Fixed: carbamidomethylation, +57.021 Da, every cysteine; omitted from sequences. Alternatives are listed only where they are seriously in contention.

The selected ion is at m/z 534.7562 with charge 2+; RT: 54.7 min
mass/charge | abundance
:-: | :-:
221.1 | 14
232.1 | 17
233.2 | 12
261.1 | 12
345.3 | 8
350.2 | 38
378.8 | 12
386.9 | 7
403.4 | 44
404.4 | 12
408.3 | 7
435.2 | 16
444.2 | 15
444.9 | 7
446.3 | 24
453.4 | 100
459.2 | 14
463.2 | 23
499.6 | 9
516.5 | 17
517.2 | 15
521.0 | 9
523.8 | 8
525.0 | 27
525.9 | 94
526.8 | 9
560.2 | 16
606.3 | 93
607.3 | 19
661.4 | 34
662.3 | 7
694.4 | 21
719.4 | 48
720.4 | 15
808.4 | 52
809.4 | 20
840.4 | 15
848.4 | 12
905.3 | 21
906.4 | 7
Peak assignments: y2+ = 232.1 | y3+ = 345.3 | y4+ = 446.3 | y5+ = 606.3 | y6+ = 719.4 | y7+ = 848.4 | y8+ = 905.3 | y8++ = 453.4 | b2+ = 221.1 | b3+ = 350.2 | b4+ = 463.2 | a4+ = 435.2 | precursor-H2O++ = 525.9 | y5+ iso1 = 607.3 | y6+ iso1 = 720.4 | y8+ iso1 = 906.4
Call: YGEICTIGR
Certainty: fairly high, 90%
Calculated monoisotopic mass: 1067.5070 Da
Share of listed intensity explained: 58%
Backbone bonds with an ion: 7 of 8
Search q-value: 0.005
From protein: Uncharacterized protein (CGI_10024915, K1QW55)
Location: 23-31
Measured neutral mass: 1067.498 Da

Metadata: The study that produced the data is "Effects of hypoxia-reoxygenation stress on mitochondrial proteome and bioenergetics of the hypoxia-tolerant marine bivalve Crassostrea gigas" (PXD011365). Sample from Magallana gigas. Conditions of this sample: material: gill mitochondria; extract: phosphoprotein-enriched mitochondrial proteins. Protein digestion was performed with trypsin. Frag. method: CID. Fragment m/z values are accurate only to about 0.5.